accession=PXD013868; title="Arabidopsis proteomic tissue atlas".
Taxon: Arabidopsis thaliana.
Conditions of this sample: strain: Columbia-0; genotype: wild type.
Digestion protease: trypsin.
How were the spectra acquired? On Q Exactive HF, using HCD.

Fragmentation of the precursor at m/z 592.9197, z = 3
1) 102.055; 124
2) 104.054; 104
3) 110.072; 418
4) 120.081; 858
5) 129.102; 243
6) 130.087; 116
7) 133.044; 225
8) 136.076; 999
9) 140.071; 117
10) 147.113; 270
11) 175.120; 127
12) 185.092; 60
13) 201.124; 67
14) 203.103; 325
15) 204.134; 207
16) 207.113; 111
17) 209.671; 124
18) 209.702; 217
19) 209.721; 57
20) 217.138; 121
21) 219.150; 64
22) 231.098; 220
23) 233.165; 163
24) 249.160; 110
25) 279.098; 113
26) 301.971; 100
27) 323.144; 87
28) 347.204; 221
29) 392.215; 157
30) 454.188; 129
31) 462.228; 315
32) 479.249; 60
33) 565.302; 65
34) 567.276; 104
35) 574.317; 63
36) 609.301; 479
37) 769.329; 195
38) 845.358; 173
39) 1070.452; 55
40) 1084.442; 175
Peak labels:
| m/z | ion |
|---|---|
| 104.05 | M immonium |
| 110.07 | H immonium |
| 120.08 | F immonium |
| 133.04 | C(cam) immonium |
| 136.08 | Y immonium |
| 175.12 | y1 |
| 279.10 | int. YD |
| 323.14 | b3 |
| 347.20 | y3 |
| 454.19 | b4 |
| 462.23 | y4 |
| 567.28 | b5 |
| 609.30 | y5 |
| 769.33 | y6 |
| 845.36 | b7 |
Peptide: ANHMIYDYC[Carbamidomethyl]FDATR
Confidence: 0.99
Modifications: carbamidomethylation on C9
Precursor error: -1.3 ppm
Intensity explained: 57%
Cleavages seen: 9 of 13
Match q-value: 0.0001
Precursor neutral mass: 1775.737 Da
Order not fixed by the main ion series: A1-H3, Y6-D7, A12-T13